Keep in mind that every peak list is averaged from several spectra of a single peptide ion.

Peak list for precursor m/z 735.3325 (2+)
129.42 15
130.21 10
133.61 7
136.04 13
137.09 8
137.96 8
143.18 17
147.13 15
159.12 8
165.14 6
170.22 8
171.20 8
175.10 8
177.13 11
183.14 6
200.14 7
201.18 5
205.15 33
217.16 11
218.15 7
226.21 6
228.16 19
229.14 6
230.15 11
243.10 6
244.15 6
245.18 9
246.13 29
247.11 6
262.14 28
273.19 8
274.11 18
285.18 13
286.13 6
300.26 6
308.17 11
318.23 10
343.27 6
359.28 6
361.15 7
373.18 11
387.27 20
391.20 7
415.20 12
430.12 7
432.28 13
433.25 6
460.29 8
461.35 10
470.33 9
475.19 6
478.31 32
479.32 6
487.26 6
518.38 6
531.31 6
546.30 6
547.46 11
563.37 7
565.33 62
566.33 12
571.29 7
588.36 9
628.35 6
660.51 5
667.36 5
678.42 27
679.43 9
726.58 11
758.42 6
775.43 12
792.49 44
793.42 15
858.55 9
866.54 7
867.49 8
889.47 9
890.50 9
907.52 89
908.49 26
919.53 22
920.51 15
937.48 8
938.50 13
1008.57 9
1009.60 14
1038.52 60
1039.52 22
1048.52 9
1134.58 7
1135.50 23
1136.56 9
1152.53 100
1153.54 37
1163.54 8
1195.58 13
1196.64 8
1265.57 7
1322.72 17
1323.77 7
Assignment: FGINMDNLSSEDK (prob. 0.99)
Modified residues: none; Formula: C61H96N16O24S; Calculated monoisotopic mass: 1468.6504 Da; Intensity explained: 57%; Residues the ladder does not order: N7-L8
What each peak is: 1152.53 -> y10; 907.52 -> y8; 565.33 -> y5; 1038.52 -> y9; 792.49 -> y7; 1153.54 -> y10 M+1; 205.15 -> b2; 478.31 -> y4; 262.14 -> y2; 678.42 -> y6 or b6; 908.49 -> y8 M+1; 1135.50 -> y10-17; 1039.52 -> y9 M+1; 1322.72 -> y12; 147.13 -> y1; 793.42 -> y7 M+1; 432.28 -> b4; 415.20 -> b4-17; 566.33 -> y5 M+1; 775.43 -> b7-17 or y7-17; 177.13 -> a2; 726.58 -> parent-18^2; 318.23 -> b3; 461.35 -> y4-17; 890.50 -> y8-17; 245.18 -> y2-17; 1136.56 -> y10-17 M+1; 889.47 -> y8-18; 460.29 -> y4-18; 563.37 -> b5; 391.20 -> y3; 1134.58 -> y10-18; 1265.57 -> y11; 479.32 -> y4 M+1; 300.26 -> b3-18; 546.30 -> b5-17

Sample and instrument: Sample origin: Zea mays. These are HCD spectra. Fragment m/z values are accurate only to about 0.5.